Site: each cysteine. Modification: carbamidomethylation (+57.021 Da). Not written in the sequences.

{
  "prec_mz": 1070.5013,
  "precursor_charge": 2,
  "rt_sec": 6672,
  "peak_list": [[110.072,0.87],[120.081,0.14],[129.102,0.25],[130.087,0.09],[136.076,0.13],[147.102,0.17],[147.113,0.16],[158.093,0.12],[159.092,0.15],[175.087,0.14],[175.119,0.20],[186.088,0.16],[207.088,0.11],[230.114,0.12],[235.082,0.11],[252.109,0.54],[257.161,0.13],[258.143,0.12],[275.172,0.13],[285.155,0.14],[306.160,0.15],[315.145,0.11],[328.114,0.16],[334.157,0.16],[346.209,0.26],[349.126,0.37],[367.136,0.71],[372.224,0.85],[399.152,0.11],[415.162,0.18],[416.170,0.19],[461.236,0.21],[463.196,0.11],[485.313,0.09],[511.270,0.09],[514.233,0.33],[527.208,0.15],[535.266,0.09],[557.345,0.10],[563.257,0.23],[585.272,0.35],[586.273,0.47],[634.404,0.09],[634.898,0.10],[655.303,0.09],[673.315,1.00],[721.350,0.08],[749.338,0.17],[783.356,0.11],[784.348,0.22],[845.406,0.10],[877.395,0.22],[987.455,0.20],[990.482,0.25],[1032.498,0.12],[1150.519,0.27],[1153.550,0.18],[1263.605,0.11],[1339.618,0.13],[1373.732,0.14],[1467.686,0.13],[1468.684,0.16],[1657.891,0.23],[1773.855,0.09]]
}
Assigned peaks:
| m/z | ion |
|---|---|
| 673.32 | y6 |
| 110.07 | imm H |
| 367.14 | b3 |
| 252.11 | b2 |
| 349.13 | b3-H2O |
| 1150.52 | y9 |
| 346.21 | y3 |
| 129.10 | y1-H2O |
| 990.48 | b8 |
| 563.26 | b5 |
| 877.40 | b7 |
| 784.35 | y7-NH3 |
| 461.24 | y4 |
| 987.46 | y8 |
| 1153.55 | b9 |
| 749.34 | b6 |
| 328.11 | int(PDD) |
| 1468.68 | b11 13C |
| 147.11 | y1 |
| 159.09 | imm W |
| 527.21 | int(PDDAQ) |
| 1467.69 | b11 |
| 1339.62 | b10 |
| 136.08 | imm Y |
| 275.17 | y2 |
| 257.16 | y2-H2O |
| 258.14 | y2-NH3 |
| 235.08 | b2-NH3 |
| 1263.61 | y10 |
| 315.15 | int(WQ) |
| 399.15 | int(PDDA) |
| 130.09 | y1-NH3 |
| 535.27 | a5 |
| 511.27 | int(PVWQ) |
| 655.30 | y6-H2O |
| 1773.86 | y14 |
ID: HNDPVWQIYWQPDDAQK (high)
Mods: none
Molecular formula: C98H134N26O29
Calculated monoisotopic mass: 2138.9810 Da
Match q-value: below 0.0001
From protein: Uncharacterized protein (CHLRE_12g536550v5, A8IVI0)
Position in protein: 408-424
Neutral mass: 2138.988 Da
Residues whose order the peaks leave open: H1-N2, P4-V5, P12-D13

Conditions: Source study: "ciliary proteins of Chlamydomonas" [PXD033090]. The sample material stems from Chlamydomonas reinhardtii. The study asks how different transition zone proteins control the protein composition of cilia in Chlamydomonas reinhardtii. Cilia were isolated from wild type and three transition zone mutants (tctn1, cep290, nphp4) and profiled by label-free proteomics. Cilia isolated by pH shock deciliation and sucrose gradient; RIPA lysis, acetone precipitation, reduction/alkylation, trypsin digestion in SDC; nano-LC C18 (EASY-nLC1200) on Q Exactive HF-X, DDA top 20 HCD; label-free quantification. Sample details: strain: 21gr (CC-1690, mt+); genotype: wild type; material: cilia. Proteins were proteolysed with trypsin. MS/MS fragmentation: HCD.